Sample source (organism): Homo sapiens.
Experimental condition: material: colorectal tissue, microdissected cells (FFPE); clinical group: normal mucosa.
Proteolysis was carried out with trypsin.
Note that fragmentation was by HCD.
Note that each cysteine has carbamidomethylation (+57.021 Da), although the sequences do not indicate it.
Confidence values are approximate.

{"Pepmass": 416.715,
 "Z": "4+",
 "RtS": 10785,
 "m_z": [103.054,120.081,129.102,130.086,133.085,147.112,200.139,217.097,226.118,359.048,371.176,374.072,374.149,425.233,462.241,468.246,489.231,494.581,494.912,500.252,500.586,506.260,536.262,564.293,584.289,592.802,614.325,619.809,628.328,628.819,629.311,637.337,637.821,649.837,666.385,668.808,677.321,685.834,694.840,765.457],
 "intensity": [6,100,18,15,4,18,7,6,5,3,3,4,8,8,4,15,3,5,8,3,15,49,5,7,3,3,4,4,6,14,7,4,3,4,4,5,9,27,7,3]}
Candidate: FNEGERVRTELADK (confidence 90%)
Modifications: none; Formula: C70H114N22O25; Monoisotopic mass: 1662.8325 Da; Cleavages seen: 3 of 13; Source protein: Myosin-9 (MYH9, P35579); Location: 1261-1274; Precursor neutral mass: 1662.831 Da
Assigned peaks: F immonium = 120.081 | y1-H2O = 129.102 | y1-NH3 = 130.086 | y1 = 147.112 | y11^3+ = 425.233 | y13^3+ = 506.260 | b9-H2O^2+ = 536.262